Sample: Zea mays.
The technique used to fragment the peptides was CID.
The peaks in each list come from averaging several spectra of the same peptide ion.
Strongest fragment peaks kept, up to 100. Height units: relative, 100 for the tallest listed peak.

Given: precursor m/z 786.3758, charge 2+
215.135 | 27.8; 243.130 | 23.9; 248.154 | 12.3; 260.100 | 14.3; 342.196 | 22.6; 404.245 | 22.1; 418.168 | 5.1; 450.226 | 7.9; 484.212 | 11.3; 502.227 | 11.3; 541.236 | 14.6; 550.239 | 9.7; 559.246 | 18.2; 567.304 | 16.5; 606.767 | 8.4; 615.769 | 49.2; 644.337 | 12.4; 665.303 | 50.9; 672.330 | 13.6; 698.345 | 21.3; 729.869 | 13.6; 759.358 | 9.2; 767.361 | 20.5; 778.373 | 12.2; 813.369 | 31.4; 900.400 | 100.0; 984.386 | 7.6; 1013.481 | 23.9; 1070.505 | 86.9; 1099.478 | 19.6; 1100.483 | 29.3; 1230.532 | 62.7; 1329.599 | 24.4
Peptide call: EIVC(+57.02)GLSDMYGVTK (firm)
Molecular formula: C67H110N16O23S2
Calculated mass: 1570.7371 Da
Explained intensity: 85%
Backbone bonds with an ion: 10 of 13
What each peak is: [(248.15, "y2"), (404.25, "y4"), (567.30, "y5"), (698.35, "y6"), (813.37, "y7"), (900.40, "y8"), (1013.48, "y9"), (1070.51, "y10"), (1230.53, "y11"), (615.77, "y11^2+"), (1329.60, "y12"), (665.30, "y12^2+"), (243.13, "b2"), (342.20, "b3"), (502.23, "b4"), (559.25, "b5"), (672.33, "b6"), (759.36, "b7"), (606.77, "y11-H2O^2+"), (484.21, "b4-H2O"), (541.24, "b5-H2O"), (215.14, "a2"), (644.34, "a6"), (260.10, "int. VC(+57.02)"), (418.17, "int. C(+57.02)GLS")]